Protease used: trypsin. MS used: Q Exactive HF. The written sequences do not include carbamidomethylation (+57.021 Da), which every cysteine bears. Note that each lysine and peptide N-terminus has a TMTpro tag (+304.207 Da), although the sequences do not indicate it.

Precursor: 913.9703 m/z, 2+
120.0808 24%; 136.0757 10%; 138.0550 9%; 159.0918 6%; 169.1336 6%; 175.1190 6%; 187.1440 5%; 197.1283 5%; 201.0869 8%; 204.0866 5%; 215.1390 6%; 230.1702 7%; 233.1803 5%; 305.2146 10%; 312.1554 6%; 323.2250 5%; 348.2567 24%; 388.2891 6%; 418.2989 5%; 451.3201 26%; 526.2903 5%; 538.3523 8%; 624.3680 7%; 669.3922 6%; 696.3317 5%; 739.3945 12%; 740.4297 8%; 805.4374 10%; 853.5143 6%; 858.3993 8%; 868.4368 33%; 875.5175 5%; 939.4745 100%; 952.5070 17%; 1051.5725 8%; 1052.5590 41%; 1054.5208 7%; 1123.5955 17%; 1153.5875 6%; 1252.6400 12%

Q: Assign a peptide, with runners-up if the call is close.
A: TAFDEAIAELDTLN, 0.99

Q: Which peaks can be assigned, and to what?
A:
120.0808 immonium F
187.1440 internal TL-CO
197.1283 internal TL-H2O
201.0869 internal EA
215.1390 internal TL
305.2146 cleaved tag
624.3680 b3
739.3945 b4
868.4368 b5
939.4745 b6
1052.5590 b7
1123.5955 b8
1252.6400 b9

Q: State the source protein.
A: 14-3-3 protein beta/alpha (Ywhab, P35213), residues 196 to 209; it is shared, with other genes numbering 1.

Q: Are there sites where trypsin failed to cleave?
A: There are none.

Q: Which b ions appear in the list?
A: b3, b4, b5, b6, b7, b8 and b9.

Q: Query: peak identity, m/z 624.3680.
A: The peak at m/z 624.3680 is b3: the first 3 residues (TAF), charge 1+.